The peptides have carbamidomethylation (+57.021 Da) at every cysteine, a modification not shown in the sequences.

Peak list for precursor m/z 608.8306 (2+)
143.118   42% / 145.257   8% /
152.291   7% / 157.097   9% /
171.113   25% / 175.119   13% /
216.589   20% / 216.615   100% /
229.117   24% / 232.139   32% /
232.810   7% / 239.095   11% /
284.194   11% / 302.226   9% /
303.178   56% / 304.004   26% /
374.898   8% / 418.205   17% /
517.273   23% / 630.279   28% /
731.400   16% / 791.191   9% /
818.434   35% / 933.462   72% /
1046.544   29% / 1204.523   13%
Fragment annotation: 175.119 is y1, 303.178 is y2, 418.205 is y3, 517.273 is y4, 731.400 is y6, 818.434 is y7, 933.462 is y8, 1046.544 is y9, 171.113 is b2, 284.194 is b3, 143.118 is a2, 229.117 is internal ID
Assignment: GIIDSTLVDQR [99%]
Share of listed intensity explained: 56%; Organism: Danio rerio; Precursor neutral mass: 1215.647 Da

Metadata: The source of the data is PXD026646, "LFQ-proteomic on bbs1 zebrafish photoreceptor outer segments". Taxon: Danio rerio. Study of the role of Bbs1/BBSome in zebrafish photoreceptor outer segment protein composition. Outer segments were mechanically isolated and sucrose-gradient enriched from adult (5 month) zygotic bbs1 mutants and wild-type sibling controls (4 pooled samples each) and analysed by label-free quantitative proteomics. Recorded for this sample: material: photoreceptor outer segments (retina); genotype: wild type sibling; time: adult, 5 months; extract: sucrose gradient enriched outer segments. Enzyme: trypsin. The instrument in this experiment was Q Exactive HF; ions were fragmented by HCD.